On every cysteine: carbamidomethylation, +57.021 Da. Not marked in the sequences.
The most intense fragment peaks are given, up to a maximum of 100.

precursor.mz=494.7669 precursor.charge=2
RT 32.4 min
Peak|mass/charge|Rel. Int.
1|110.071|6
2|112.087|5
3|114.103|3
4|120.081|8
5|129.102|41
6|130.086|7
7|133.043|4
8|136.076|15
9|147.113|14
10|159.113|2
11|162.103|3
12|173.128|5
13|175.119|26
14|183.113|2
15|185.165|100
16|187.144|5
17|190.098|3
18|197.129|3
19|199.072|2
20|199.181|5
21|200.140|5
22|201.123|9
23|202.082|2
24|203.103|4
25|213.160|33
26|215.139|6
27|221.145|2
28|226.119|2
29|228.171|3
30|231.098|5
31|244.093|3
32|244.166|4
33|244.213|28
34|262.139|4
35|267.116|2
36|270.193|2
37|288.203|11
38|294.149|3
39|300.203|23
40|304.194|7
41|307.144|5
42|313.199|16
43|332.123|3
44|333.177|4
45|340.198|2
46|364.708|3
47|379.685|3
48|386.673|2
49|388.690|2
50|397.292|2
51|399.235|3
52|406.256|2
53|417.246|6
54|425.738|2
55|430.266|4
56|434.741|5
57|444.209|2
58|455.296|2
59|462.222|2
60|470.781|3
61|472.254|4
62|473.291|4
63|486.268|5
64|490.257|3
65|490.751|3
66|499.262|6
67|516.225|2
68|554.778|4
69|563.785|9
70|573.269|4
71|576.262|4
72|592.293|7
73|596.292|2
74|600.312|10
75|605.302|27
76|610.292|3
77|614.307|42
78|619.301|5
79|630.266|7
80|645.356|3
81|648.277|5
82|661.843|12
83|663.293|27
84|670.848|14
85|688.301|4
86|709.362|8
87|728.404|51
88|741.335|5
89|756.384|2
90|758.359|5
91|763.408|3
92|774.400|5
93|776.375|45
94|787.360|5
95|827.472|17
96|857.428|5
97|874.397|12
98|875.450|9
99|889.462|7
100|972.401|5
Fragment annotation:
ion	m/z
y_1-H2O	129.102
y_1-NH3	130.086
y_1	147.113
a_2	185.165
b_2	213.160
y_2	262.139
y_3	333.177
y_7-H2O²⁺	379.685
y_7²⁺	388.690
y_4-H2O	444.209
y_4	462.222
y_5	576.262
y_6	663.293
y_7	776.375
y_8	889.462
Candidates:
  VLISNEADK [very likely, 90%]
Mods: none | Chemical formula: C42H73N11O16 | Theoretical neutral mass: 987.5237 Da | Intensity explained: 33% | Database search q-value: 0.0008 | Protein match: HEAT repeat domain containing protein (EHI_068630, C4LU53) | Residues: 39-47

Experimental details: The sample was sourced from Entamoeba histolytica HM-1:IMSS. Conditions of this sample: strain: HM-1:IMSS; material: trophozoites; genotype: empty vector (pEhEx-HA mock); treatment: DSP crosslinking; medium: BIS medium; extract: anti-HA co-immunoprecipitation eluate. Peptides were generated by digestion with trypsin. The experiment used Orbitrap Fusion Lumos as its mass spectrometer.